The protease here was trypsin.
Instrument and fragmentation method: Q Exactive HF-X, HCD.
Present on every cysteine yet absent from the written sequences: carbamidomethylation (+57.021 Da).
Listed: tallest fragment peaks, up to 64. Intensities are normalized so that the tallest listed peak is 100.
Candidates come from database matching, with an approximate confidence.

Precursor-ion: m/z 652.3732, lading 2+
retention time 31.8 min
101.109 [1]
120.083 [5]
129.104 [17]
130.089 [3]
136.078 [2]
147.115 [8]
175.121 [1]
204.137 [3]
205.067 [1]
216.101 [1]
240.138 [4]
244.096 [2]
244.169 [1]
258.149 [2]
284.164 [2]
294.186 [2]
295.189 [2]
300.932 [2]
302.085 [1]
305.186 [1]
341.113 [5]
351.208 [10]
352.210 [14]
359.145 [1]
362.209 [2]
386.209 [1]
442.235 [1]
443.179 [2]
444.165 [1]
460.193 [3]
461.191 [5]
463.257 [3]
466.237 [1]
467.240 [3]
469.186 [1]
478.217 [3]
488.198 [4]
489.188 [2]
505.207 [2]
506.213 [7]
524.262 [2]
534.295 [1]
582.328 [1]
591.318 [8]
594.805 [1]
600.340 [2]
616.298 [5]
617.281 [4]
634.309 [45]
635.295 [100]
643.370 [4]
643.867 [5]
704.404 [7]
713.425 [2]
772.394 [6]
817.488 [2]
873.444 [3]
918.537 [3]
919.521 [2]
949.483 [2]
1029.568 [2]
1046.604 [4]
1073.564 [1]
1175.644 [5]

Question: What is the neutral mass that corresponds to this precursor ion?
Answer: By the relation M = (m/z − 1.00728) × 2, M is 1302.732 Da.

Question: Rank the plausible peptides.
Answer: KEQTLLGATGTGK
ID confidence: very high, 99%

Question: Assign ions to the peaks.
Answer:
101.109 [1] [a(1)]
120.083 [5] [unknown]
129.104 [17] [y(1)-H2O]
130.089 [3] [y(1)-NH3]
136.078 [2] [unknown]
147.115 [8] [y(1)]
175.121 [1] [unknown]
204.137 [3] [y(2)]
205.067 [1] [unknown]
216.101 [1] [unknown]
240.138 [4] [b(2)-H2O]
244.096 [2] [unknown]
244.169 [1] [unknown]
258.149 [2] [b(2)]
284.164 [2] [unknown]
294.186 [2] [unknown]
295.189 [2] [unknown]
300.932 [2] [unknown]
302.085 [1] [unknown]
305.186 [1] [y(3)]
341.113 [5] [unknown]
351.208 [10] [unknown]
352.210 [14] [unknown]
359.145 [1] [unknown]
362.209 [2] [y(4)]
386.209 [1] [b(3)]
442.235 [1] [unknown]
443.179 [2] [unknown]
444.165 [1] [unknown]
460.193 [3] [unknown]
461.191 [5] [unknown]
463.257 [3] [y(5)]
466.237 [1] [unknown]
467.240 [3] [unknown]
469.186 [1] [unknown]
478.217 [3] [unknown]
488.198 [4] [unknown]
489.188 [2] [unknown]
505.207 [2] [unknown]
506.213 [7] [unknown]
524.262 [2] [unknown]
534.295 [1] [y(6)]
582.328 [1] [b(5)-H2O]
591.318 [8] [y(7)]
594.805 [1] [unknown]
600.340 [2] [b(5)]
616.298 [5] [unknown]
617.281 [4] [unknown]
634.309 [45] [unknown]
635.295 [100] [unknown]
643.370 [4] [parent-H2O++]
643.867 [5] [parent-H2O++ 13C]
704.404 [7] [y(8)]
713.425 [2] [b(6)]
772.394 [6] [unknown]
817.488 [2] [y(9)]
873.444 [3] [unknown]
918.537 [3] [y(10)]
919.521 [2] [unknown]
949.483 [2] [unknown]
1029.568 [2] [y(11)-NH3]
1046.604 [4] [y(11)]
1073.564 [1] [unknown]
1175.644 [5] [y(12)]

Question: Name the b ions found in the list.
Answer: b2, b3, b5 and b6.

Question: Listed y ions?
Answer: y1, y2, y3, y4, y5, y6, y7, y8, y9, y10, y11 and y12.

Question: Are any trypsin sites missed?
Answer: 1 missed: after K1.

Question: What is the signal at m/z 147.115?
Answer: The peak at m/z 147.115 comes from y(1), that is, the last residue (K), charge 1+.